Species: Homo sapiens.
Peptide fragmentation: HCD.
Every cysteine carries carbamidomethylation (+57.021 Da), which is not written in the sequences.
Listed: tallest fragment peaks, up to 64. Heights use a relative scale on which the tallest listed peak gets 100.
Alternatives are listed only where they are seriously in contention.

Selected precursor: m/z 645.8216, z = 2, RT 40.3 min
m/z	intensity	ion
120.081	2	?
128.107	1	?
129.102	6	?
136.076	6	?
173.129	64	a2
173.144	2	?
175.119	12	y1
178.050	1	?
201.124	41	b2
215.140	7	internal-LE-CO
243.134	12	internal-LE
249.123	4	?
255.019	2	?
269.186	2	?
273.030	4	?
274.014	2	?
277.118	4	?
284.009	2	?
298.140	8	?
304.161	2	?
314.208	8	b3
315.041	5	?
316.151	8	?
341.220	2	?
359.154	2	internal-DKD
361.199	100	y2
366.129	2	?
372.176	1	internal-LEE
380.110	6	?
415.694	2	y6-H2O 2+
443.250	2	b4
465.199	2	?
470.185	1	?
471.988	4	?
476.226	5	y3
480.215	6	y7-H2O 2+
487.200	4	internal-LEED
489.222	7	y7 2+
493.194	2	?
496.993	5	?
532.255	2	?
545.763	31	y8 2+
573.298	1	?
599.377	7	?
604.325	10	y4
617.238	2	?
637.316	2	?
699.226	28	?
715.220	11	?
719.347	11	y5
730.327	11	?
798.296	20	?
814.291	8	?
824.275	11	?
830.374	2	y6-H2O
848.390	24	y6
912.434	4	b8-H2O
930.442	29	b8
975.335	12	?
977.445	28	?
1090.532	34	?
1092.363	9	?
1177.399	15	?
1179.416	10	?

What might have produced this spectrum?
SILEEDKDWR, probability 0.99

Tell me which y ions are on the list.
y1, y2, y3, y4, y5, y6, y7 and y8.

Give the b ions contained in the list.
b2, b3, b4 and b8.

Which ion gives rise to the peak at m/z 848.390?
m/z 848.390, ion y6, the last 6 residues (EDKDWR), charge 1+.